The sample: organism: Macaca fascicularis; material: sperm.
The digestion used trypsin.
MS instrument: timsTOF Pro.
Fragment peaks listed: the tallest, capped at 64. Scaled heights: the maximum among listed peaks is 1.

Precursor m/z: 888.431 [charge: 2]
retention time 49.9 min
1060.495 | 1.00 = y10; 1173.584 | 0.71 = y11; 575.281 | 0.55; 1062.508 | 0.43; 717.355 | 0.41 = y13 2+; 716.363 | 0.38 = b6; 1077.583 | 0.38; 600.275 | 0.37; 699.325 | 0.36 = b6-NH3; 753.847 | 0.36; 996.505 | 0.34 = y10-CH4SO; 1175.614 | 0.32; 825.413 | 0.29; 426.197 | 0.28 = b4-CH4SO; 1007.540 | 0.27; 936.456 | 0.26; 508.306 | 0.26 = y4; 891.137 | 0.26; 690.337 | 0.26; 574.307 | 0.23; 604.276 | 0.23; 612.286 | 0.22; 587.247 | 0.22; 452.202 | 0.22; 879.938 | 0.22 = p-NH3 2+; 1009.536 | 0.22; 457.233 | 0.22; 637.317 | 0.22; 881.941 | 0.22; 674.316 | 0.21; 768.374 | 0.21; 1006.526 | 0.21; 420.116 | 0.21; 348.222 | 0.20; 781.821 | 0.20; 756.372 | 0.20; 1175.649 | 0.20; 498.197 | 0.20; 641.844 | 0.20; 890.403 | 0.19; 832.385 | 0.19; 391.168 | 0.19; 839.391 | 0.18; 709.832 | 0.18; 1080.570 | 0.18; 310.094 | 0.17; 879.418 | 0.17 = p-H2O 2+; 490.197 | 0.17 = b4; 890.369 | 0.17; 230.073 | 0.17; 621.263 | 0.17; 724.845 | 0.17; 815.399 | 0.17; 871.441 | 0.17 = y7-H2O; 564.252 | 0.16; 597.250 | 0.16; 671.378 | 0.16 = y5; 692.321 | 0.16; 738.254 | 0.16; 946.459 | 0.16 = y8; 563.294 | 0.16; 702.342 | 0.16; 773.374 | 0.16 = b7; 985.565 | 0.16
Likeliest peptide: VNEM[Oxidation]IIGGGM[Oxidation]AYTFLK (99%)
Share of listed intensity explained: 31%
Bond coverage: 8 of 15
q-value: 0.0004
Measured neutral mass: 1774.847 Da